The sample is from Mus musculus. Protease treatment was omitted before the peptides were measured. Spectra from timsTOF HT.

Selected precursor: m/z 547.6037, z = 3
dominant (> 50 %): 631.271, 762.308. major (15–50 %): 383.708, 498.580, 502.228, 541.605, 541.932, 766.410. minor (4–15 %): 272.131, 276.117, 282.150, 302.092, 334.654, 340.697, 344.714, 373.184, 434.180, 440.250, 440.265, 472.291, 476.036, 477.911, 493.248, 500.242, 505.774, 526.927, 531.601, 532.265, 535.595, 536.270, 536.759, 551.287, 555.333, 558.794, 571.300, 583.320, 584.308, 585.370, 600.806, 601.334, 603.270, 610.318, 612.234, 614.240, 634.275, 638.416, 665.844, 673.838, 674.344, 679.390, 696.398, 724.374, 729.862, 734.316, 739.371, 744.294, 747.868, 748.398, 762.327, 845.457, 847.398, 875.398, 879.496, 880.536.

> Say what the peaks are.
| m/z | ion |
|---|---|
| 551.287 | y4+ |
| 679.390 | y5+ |
| 766.410 | y6+ |
| 383.708 | y6++ |
| 879.496 | y7+ |
| 440.250 | y7++ |
| 505.774 | y8++ |
| 272.131 | b2+ |
| 373.184 | b3+ |
| 502.228 | b4+ |
| 631.271 | b5+ |
| 762.308 | b6+ |
| 875.398 | b7+ |
| 673.838 | b11++ |
| 748.398 | y6-H2O+ |
| 614.240 | b5-NH3+ |
| 744.294 | b6-H2O+ |
| 536.759 | b9-H2O++ |
| 600.806 | b10-H2O++ |
| 729.862 | b12-NH3++ |
| 603.270 | a5+ |
| 734.316 | a6+ |
| 847.398 | a7+ |
| 541.605 | parent-H2O+++ |
| 541.932 | parent-NH3+++ |
| 472.291 | internal SKKQ |

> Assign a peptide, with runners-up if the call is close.
1. RDTEEMLSKKQEF, probability 0.99

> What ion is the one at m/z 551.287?
That peak, m/z 551.287, is y4+: the last 4 residues (KQEF), charge 1+.